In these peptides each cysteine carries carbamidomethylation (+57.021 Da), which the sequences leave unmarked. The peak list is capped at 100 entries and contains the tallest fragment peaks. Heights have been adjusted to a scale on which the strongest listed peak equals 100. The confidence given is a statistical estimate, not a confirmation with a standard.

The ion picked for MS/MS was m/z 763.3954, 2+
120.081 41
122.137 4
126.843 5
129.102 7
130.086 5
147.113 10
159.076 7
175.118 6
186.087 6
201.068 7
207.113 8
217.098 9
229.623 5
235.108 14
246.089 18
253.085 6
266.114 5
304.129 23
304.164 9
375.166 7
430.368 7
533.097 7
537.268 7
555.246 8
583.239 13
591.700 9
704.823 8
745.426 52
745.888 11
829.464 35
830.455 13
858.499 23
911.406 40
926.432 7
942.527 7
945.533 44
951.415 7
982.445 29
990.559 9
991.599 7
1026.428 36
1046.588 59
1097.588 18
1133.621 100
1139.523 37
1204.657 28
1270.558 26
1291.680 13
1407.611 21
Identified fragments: y1 +R = 175.118, y2 +E = 304.164, y6 = 745.426, y7 +L = 858.499, y8 +S = 945.533, y9 +T = 1046.588, y10 +S = 1133.621, y11 +A = 1204.657, y12 +S = 1291.680, b2 +FS = 235.108, b2-H2O = 217.098, b3-H2O = 304.129, b4-H2O = 375.166, a2 = 207.113, internal SA = 159.076, immonium F = 120.081
Likeliest peptide: FSSASTSLTQLVER
How sure: confident
Mods: none
Error: -1.4 ppm
Bonds covered: 9 of 13
Protein: AN1-type zinc finger protein 4-like (LOC113503787, A0A7E5WLQ3)
Position in protein: 173-186
Protein's organism: Trichoplusia ni
Measured neutral mass: 1524.776 Da
Order taken from the database: F1-S2, T9-V12

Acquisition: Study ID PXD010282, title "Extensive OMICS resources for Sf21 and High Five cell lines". Species listed for the study: Spodoptera frugiperda and Trichoplusia ni. Experimental condition: strain: High Five; material: cells; extract: tryptic peptides, high pH reversed-phase prefractionated; method: MaxQuant Andromeda peak list, HCD FTMS. Protease used: trypsin. Fragment peaks have been charge-reduced to 1+ wherever their charge could be determined.